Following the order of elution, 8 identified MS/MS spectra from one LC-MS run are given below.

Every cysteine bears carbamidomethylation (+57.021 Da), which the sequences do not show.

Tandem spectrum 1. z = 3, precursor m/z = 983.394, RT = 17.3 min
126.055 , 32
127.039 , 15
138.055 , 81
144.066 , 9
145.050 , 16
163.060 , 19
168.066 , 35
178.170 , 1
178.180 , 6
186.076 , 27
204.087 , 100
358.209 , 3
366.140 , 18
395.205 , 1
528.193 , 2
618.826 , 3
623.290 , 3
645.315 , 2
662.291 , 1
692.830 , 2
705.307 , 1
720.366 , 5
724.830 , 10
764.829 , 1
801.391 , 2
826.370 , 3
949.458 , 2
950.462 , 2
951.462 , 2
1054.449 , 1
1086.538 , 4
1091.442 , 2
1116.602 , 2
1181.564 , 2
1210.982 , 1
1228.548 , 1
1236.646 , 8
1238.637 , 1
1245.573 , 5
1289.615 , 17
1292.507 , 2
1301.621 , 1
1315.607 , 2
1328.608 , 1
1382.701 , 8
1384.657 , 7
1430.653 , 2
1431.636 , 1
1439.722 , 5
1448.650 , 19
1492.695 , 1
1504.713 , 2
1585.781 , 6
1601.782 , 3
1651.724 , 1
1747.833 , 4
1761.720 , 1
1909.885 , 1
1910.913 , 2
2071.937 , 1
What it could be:
1. SVAHN[Glycan:HexNAc2Hex8]MTM[Oxidation]PNK (prob. 0.90)
Modifications: an N-glycan of composition HexNAc2Hex8 on N5 and oxidation on M8
Elemental formula: C114H190N18O67S2
Monoisotopic mass: 2947.1455 Da
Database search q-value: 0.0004
Residues the ladder does not order: S1-H4, N5-M8, P9-K11
Peaks accounted for: 204.09 (oxonium HexNAc) | 138.06 (oxonium HexNAc fragment) | 168.07 (oxonium HexNAc-2H2O) | 186.08 (oxonium HexNAc-H2O) | 1448.65 (Y1) | 366.14 (oxonium HexHexNAc) | 724.83 (Y1^2) | 144.07 (oxonium HexNAc fragment) | 1245.57 (Y0) | 623.29 (Y0^2) | 358.21 (y3) | 826.37 (Y2^2) | 528.19 (oxonium Hex2HexNAc) | 395.21 (b4) | 1651.72 (Y2)

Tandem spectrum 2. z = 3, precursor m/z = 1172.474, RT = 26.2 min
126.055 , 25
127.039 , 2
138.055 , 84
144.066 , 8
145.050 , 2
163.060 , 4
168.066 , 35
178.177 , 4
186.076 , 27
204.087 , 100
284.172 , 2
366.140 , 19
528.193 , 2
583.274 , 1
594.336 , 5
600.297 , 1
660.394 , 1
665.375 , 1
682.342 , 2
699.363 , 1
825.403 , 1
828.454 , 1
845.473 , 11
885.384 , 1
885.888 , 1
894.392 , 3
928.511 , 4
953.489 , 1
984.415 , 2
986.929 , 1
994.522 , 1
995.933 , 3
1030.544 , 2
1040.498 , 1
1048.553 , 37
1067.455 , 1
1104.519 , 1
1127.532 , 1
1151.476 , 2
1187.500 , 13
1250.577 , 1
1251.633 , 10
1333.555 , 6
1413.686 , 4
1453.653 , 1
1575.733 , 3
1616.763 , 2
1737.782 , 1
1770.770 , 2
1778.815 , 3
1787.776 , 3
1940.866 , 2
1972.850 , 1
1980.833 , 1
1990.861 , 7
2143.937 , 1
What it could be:
1. EICSGNSSQCAPNVHK carrying about 1728 Da of N-glycan of unsettled composition (prob. 0.90)
Peaks accounted for: 204.09 (oxonium HexNAc) | 138.06 (oxonium HexNAc fragment) | 168.07 (oxonium HexNAc-2H2O) | 186.08 (oxonium HexNAc-H2O) | 366.14 (oxonium HexHexNAc) | 144.07 (oxonium HexNAc fragment) | 1990.86 (Y1) | 594.34 (y5) | 1787.78 (Y0) | 894.39 (Y0^2) | 995.93 (Y1^2) | 528.19 (oxonium Hex2HexNAc) | 284.17 (y2) | 665.38 (y6) | 825.40 (y7) | 1040.50 (y9) | 1127.53 (y10)

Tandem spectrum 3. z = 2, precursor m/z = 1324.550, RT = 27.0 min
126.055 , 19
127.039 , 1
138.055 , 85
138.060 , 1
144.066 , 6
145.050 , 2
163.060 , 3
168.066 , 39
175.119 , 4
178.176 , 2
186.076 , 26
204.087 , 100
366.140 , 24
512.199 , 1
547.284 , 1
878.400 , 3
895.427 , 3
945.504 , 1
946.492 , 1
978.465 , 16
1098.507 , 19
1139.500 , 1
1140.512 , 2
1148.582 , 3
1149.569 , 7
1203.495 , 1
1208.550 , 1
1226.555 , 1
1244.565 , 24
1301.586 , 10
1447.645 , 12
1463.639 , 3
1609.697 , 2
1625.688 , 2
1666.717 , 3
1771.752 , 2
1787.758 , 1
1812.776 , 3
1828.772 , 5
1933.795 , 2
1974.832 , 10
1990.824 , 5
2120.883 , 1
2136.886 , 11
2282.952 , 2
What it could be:
1. SFNATAER carrying about 1753 Da of N-glycan of unsettled composition (prob. 0.90)
Peaks accounted for: 204.09 (oxonium HexNAc) | 138.06 (oxonium HexNAc fragment) | 168.07 (oxonium HexNAc-2H2O) | 186.08 (oxonium HexNAc-H2O) | 366.14 (oxonium HexHexNAc) | 1244.57 (Y1+Fuc) | 1098.51 (Y1) | 1447.65 (Y2+Fuc) | 1301.59 (Y2) | 144.07 (oxonium HexNAc fragment) | 175.12 (y1) | 1463.64 (Y3) | 895.43 (Y0) | 1625.69 (Y4) | 512.20 (oxonium HexHexNAcFuc) | 1787.76 (Y5) | 547.28 (y5)

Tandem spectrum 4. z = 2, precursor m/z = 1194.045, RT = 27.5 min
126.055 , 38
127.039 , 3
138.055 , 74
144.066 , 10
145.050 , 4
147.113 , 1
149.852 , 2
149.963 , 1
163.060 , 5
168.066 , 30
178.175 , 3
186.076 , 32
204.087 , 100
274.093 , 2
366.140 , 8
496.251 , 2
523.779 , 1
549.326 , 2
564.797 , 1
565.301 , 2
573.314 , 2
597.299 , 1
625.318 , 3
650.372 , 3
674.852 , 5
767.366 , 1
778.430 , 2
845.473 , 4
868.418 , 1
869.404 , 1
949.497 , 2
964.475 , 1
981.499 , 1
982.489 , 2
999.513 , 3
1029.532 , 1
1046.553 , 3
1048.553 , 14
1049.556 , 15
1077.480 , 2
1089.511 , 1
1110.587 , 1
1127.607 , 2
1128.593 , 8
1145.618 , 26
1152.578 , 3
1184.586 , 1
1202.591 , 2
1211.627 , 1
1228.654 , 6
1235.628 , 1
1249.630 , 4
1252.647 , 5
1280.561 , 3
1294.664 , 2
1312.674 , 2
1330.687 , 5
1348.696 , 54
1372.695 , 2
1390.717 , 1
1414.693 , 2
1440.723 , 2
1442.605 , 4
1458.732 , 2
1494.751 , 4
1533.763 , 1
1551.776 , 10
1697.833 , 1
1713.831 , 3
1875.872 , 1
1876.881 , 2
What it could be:
1. VPGN[Glycan:HexNAc3Hex3Fuc1]QTSTTLK (prob. 0.90)
Modifications: an N-glycan of composition HexNAc3Hex3Fuc1 on N4
Elemental formula: C96H163N17O52
Monoisotopic mass: 2386.0633 Da
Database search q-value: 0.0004
Residues the ladder does not order: G3-N4, S7-L10
Peaks accounted for: 204.09 (oxonium HexNAc) | 138.06 (oxonium HexNAc fragment) | 1348.70 (Y1) | 186.08 (oxonium HexNAc-H2O) | 168.07 (oxonium HexNAc-2H2O) | 1145.62 (Y0) | 144.07 (oxonium HexNAc fragment) | 1551.78 (Y2) | 366.14 (oxonium HexHexNAc) | 674.85 (Y1^2) | 1494.75 (Y1+Fuc) | 1713.83 (Y3) | 999.51 (b10) | 650.37 (y6) | 1046.55 (y10) | 549.33 (y5) | 949.50 (y9) | 982.49 (b10-NH3) | 778.43 (y7) | 496.25 (b5) | 1876.88 (Y4 iso1) | 573.31 (Y0^2) | 523.78 (y10^2) | 869.40 (b9-NH3) | 981.50 (b10-H2O) | 767.37 (b8-H2O) | 1029.53 (y10-NH3) | 1875.87 (Y4) | 147.11 (y1) | 868.42 (b9-H2O) | 1697.83 (Y2+Fuc) | 597.30 (b6)

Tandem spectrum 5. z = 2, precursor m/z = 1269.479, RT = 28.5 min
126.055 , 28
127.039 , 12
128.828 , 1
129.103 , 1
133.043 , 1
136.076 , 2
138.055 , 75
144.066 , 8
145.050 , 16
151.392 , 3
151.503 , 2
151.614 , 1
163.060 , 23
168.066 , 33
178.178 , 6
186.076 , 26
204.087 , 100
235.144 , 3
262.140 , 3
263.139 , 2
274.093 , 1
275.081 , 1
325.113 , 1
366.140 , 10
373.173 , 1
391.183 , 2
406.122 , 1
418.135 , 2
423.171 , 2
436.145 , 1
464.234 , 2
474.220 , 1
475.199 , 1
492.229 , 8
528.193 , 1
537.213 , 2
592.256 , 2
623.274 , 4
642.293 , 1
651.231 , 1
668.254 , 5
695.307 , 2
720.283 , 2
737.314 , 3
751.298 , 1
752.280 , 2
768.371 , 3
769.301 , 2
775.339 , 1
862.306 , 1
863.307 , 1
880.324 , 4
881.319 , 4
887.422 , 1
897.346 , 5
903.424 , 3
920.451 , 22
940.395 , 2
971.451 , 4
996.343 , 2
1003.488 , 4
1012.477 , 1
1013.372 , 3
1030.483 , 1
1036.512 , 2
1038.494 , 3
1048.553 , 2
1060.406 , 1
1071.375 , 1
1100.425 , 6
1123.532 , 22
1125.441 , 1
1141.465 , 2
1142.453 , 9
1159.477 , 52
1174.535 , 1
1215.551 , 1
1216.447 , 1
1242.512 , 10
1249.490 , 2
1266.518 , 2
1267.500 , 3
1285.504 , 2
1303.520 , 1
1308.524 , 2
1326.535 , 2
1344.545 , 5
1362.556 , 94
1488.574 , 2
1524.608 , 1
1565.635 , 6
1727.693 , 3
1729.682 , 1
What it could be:
1. VYCN[Glycan:HexNAc2Hex6]MTEDK (prob. 0.90)
Modifications: an N-glycan of composition HexNAc2Hex6 on N4
Elemental formula: C99H160N14O58S2
Monoisotopic mass: 2536.9442 Da
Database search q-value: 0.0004
Residues the ladder does not order: none
Peaks accounted for: 204.09 (oxonium HexNAc) | 1362.56 (Y1) | 138.06 (oxonium HexNAc fragment) | 1159.48 (Y0) | 168.07 (oxonium HexNAc-2H2O) | 186.08 (oxonium HexNAc-H2O) | 366.14 (oxonium HexHexNAc) | 492.23 (y4) | 144.07 (oxonium HexNAc fragment) | 1565.64 (Y2) | 668.25 (b5) | 897.35 (y7) | 623.27 (y5) | 881.32 (b7-NH3) | 235.14 (a2) | 1727.69 (Y3) | 262.14 (y2) | 1013.37 (b8) | 737.31 (y6) | 752.28 (b6-NH3) | 423.17 (b3) | 391.18 (y3) | 263.14 (b2) | 996.34 (b8-NH3) | 537.21 (b4) | 720.28 (y6-NH3) | 136.08 (imm Y) | 769.30 (b6) | 275.08 (internal CN) | 751.30 (b6-H2O) | 129.10 (y1-H2O) | 373.17 (y3-H2O) | 651.23 (b5-NH3) | 1060.41 (y8) | 133.04 (imm C(cam)) | 528.19 (oxonium Hex2HexNAc) | 406.12 (internal CNM) | 475.20 (y4-NH3) | 474.22 (y4-H2O)

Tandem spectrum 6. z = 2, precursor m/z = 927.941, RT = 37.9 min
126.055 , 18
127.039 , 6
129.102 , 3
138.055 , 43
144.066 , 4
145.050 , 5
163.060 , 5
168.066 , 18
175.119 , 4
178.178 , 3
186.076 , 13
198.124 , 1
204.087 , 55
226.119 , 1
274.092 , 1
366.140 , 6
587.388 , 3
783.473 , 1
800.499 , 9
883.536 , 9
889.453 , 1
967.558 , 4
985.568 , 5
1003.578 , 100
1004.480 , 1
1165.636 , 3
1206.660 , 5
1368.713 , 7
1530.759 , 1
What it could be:
1. N[Glycan:HexNAc2Hex4]VTVVLR (prob. 0.90)
Modifications: an N-glycan of composition HexNAc2Hex4 on N1
Elemental formula: C75H131N13O40
Monoisotopic mass: 1853.8616 Da
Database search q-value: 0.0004
Protein's organism: Mus musculus
Residues the ladder does not order: N1-V2, T3-L6
Peaks accounted for: 1003.58 (Y1) | 204.09 (oxonium HexNAc) | 138.06 (oxonium HexNAc fragment) | 168.07 (oxonium HexNAc-2H2O) | 186.08 (oxonium HexNAc-H2O) | 800.50 (Y0) | 1368.71 (Y3) | 366.14 (oxonium HexHexNAc) | 1206.66 (Y2) | 144.07 (oxonium HexNAc fragment) | 175.12 (y1) | 587.39 (y5) | 1530.76 (Y4)

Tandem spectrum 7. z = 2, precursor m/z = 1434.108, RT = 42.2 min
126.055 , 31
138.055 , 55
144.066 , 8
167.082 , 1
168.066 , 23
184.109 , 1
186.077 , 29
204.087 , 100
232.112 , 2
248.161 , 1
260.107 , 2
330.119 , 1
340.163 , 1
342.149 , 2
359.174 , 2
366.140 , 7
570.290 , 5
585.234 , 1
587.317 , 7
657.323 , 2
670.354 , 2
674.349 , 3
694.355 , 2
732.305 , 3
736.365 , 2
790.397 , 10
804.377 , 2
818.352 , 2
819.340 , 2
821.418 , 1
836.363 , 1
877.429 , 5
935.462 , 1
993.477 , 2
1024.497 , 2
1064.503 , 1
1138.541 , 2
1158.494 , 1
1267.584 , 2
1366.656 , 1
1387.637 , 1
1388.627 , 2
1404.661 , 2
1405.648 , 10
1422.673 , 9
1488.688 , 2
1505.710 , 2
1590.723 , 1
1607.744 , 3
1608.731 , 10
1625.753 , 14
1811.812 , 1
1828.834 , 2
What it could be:
1. QMVENFSPNQTK, glycosylated (about 1445 Da of glycan, composition uncertain) (prob. 0.90)
Peaks accounted for: 204.09 (oxonium HexNAc) | 138.06 (oxonium HexNAc fragment) | 186.08 (oxonium HexNAc-H2O) | 168.07 (oxonium HexNAc-2H2O) | 1625.75 (Y1) | 1422.67 (Y0) | 144.07 (oxonium HexNAc fragment) | 587.32 (y5) | 366.14 (oxonium HexHexNAc) | 570.29 (y5-NH3) | 732.31 (b6-NH3) | 674.35 (y6) | 260.11 (b2) | 657.32 (y6-NH3) | 359.17 (b3) | 819.34 (b7-NH3) | 1828.83 (Y2) | 342.15 (b3-NH3) | 232.11 (a2) | 818.35 (b7-H2O) | 836.36 (b7) | 340.16 (internal PNQ) | 935.46 (y8) | 1064.50 (y9) | 585.23 (b5-NH3) | 1158.49 (b10-NH3) | 821.42 (y7) | 248.16 (y2)

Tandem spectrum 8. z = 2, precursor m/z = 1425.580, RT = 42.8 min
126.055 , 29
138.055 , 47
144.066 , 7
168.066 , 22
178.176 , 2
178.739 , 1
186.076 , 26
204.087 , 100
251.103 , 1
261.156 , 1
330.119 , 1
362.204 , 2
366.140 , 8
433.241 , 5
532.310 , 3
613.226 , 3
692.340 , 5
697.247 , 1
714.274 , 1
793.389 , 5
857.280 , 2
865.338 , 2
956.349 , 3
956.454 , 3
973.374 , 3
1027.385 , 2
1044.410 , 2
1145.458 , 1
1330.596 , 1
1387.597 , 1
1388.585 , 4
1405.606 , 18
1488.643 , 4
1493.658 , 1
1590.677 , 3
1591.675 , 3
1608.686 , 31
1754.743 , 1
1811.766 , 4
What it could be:
1. DYGN[Glycan:HexNAc4Hex3Fuc1]YTCVATNK (prob. 0.90)
Modifications: an N-glycan of composition HexNAc4Hex3Fuc1 on N4
Elemental formula: C115H180N20O61S
Monoisotopic mass: 2849.1319 Da
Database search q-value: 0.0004
Residues the ladder does not order: D1-N4, N11-K12
Peaks accounted for: 204.09 (oxonium HexNAc) | 138.06 (oxonium HexNAc fragment) | 1608.69 (Y1) | 186.08 (oxonium HexNAc-H2O) | 168.07 (oxonium HexNAc-2H2O) | 1405.61 (Y0) | 366.14 (oxonium HexHexNAc) | 144.07 (oxonium HexNAc fragment) | 692.34 (y6) | 793.39 (y7) | 433.24 (y4) | 1811.77 (Y2) | 956.45 (y8) | 956.35 (b8-NH3) | 532.31 (y5) | 613.23 (b5) | 973.37 (b8) | 1027.39 (b9-NH3) | 362.20 (y3) | 1044.41 (b9) | 857.28 (b7-NH3) | 1754.74 (Y1+Fuc) | 251.10 (a2) | 714.27 (b6) | 697.25 (b6-NH3) | 261.16 (y2) | 1145.46 (b10)

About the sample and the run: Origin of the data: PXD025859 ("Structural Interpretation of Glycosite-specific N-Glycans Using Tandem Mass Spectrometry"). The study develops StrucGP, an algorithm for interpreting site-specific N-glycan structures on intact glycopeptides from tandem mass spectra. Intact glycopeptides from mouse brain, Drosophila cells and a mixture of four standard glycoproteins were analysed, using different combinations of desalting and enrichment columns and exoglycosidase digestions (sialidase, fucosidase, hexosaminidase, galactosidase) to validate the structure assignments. Experimental condition: organism: Mus musculus; material: brain; treatment: untreated; extract: MAX glycopeptide enrichment. Protease for the digest: trypsin. Which instrument and fragmentation? Orbitrap Fusion Lumos and HCD.